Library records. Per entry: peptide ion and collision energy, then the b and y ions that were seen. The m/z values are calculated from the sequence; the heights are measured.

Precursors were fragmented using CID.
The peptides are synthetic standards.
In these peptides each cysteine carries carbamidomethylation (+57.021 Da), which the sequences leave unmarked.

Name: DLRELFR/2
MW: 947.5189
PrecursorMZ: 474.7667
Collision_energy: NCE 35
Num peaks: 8
175.119 2 y1
360.711 2 y5^2
417.253 100 y6^2
435.271 3 y3
514.262 1 b4
564.314 3 y4
627.346 2 b5
774.414 4 b6

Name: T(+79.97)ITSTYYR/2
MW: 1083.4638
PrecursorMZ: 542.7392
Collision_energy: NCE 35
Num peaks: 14
175.119 4 y1
295.105 42 b2
338.182 16 y2
395.690 3 y6^2
396.153 25 b3
452.232 1 y7^2
483.185 5 b4
501.246 25 y3
584.233 4 b5
602.293 14 y4
689.325 43 y5
747.296 3 b6
790.373 100 y6
910.359 3 b7

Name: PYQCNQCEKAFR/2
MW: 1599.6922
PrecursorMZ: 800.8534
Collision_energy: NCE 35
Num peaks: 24
261.123 11 b2
322.187 23 y2
389.182 11 b3
393.224 44 y3
521.319 42 y4
526.751 7 y8^2
549.213 12 b4
640.263 7 b10^2
650.362 14 y5
663.255 26 b5
670.795 18 y10^2
713.798 5 b11^2
752.327 44 y11^2
791.314 100 b6
810.393 44 y6
938.451 12 y7
951.345 5 b7
1052.494 39 y8
1080.387 12 b8
1208.482 16 b9
1212.525 33 y9
1279.519 9 b10
1340.583 7 y10
1426.588 7 b11

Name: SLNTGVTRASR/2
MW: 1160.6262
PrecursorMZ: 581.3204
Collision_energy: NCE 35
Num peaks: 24
175.119 4 y1
201.123 4 b2
262.151 3 y2
315.166 3 b3
333.188 7 y3
373.717 4 y7^2
415.230 4 b8^2
416.214 3 b4
424.241 10 y8^2
450.749 2 b9^2
473.235 6 b5
481.262 16 y9^2
489.289 2 y4
537.804 7 y10^2
572.304 100 b6
590.337 4 y5
673.352 3 b7
689.405 2 y6
746.427 5 y7
829.453 7 b8
847.474 3 y8
900.490 5 b9
961.517 2 y9
987.522 20 b10

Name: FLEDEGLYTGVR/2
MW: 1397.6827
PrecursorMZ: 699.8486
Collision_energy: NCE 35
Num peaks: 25
261.160 29 b2
274.187 4 y2
331.209 23 y3
354.706 3 y6^2
383.216 2 y7^2
390.202 14 b3
432.257 48 y4
447.738 2 y8^2
505.229 17 b4
569.772 24 y10^2
595.320 100 y5
626.314 12 y11^2
634.272 35 b5
691.293 55 b6
708.404 20 y6
765.425 96 y7
804.377 38 b7
894.468 32 y8
967.441 25 b8
1009.495 55 y9
1068.488 19 b9
1125.510 3 b10
1138.537 97 y10
1224.578 13 b11
1251.622 6 y11

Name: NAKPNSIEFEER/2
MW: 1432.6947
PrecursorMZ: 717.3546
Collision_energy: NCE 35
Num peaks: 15
304.162 4 y2
314.182 2 b3
560.767 2 y9^2
580.273 5 y4
624.815 35 y10^2
660.333 3 y11^2
709.315 39 y5
822.399 2 y6
854.437 3 b8
909.431 2 y7
1023.474 2 y8
1120.527 100 y9
1130.548 4 b10
1248.622 1 y10
1259.590 1 b11

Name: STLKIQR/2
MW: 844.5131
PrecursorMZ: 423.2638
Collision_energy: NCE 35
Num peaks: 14
175.119 24 y1
189.087 17 b2
272.179 10 b5^2
302.171 4 b3
303.178 26 y2
329.224 60 y5^2
336.208 3 b6^2
379.748 23 y6^2
416.262 100 y3
430.266 3 b4
543.350 10 b5
544.357 60 y4
657.441 29 y5
671.409 6 b6

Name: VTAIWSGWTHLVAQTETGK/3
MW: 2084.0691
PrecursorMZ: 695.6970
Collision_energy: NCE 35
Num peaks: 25
272.160 2 b3
385.245 8 b4
434.225 1 y4
535.272 2 y5
542.293 2 y10^2
570.285 2 b10^2
571.324 5 b5
592.817 3 y11^2
626.827 6 b11^2
658.356 2 b6
663.331 4 y6
676.362 15 b12^2
685.857 4 y12^2
711.880 1 b13^2
714.367 21 y13^2
715.377 3 b7
734.368 13 y7
757.884 33 y14^2
775.909 2 b14^2
833.436 3 y8
850.923 100 y15^2
907.465 30 y16^2
942.984 81 y17^2
946.520 1 y9
993.508 10 y18^2